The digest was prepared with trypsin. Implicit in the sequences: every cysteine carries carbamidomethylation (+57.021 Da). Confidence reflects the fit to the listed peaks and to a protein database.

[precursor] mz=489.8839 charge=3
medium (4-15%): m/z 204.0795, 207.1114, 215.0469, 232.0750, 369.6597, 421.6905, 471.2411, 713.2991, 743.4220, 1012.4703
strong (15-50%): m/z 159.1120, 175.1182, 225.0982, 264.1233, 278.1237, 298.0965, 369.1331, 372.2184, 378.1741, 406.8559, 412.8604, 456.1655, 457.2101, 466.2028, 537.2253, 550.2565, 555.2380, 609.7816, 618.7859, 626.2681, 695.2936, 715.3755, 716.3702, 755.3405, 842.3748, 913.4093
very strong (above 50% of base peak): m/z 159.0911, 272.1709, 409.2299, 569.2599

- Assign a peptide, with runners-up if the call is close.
  ACHSVASWCHPR
How sure: 99%
Could also be: none

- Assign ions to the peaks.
  569.26	y4
272.17	y2
409.23	y3
159.09	imm W
618.79	y10++
412.86	y10+++
913.41	y7
175.12	y1
755.34	y5
225.10	internal HS
842.37	y6
466.20	y11+++
550.26	y9++
626.27	b6
555.24	b5
609.78	y10-H2O++
456.17	b4
298.10	internal CH
695.29	b7-H2O
457.21	y7++
537.23	b5-H2O
369.13	b3
278.12	b5++
378.17	y5++
1012.47	y8
421.69	y6++
204.08	a2
369.66	y5-NH3++
713.30	b7
232.08	b2